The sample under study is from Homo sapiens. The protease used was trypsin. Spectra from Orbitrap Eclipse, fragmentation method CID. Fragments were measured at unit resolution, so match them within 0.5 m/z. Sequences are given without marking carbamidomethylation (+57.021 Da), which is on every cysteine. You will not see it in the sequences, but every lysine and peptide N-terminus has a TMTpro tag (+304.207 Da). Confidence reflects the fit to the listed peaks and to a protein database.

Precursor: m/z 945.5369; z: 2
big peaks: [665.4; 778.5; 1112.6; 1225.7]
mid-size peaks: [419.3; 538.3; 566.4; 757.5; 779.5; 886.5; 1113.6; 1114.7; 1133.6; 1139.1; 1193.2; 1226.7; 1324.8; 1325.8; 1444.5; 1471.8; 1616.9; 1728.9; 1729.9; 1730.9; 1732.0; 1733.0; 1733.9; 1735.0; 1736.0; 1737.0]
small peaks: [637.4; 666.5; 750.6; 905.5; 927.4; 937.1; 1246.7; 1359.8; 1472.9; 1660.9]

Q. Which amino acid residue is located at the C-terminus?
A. R, that is, arginine.

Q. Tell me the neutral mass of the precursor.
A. First m/z − 1.00728, then × 2: 1889.059 Da.

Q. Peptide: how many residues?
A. 13 residues long.

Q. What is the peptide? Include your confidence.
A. {"NFVLPEEIIQEVR": "99%"}

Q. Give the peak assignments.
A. 757.5 y6, 886.5 y7 +E, 1112.6 y9 +PE, 1225.7 y10 +L, 1324.8 y11 +V, 1471.8 y12 +F, 419.3 b1 +N, 566.4 b2 +F, 665.4 b3 +V, 778.5 b4 +L, 1133.6 b7 +PEE, 1246.7 b8 +I, 1359.8 b9 +I, 1616.9 b11 +QE, 538.3 a2, 637.4 a3, 750.6 a4, 666.5 b3 M+1, 779.5 b4 M+1, 1113.6 y9 M+1, 1226.7 y10 M+1, 1325.8 y11 M+1, 1472.9 y12 M+1

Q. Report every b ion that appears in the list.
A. b1, b2, b3, b4, b7, b8, b9 and b11.

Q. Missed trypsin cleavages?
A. No, none.

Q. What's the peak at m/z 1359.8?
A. m/z 1359.8 = b9; the first 9 residues (NFVLPEEII), charge 1+.

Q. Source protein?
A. MRG/MORF4L-binding protein (MRGBP, Q9NV56), residues 104 to 116.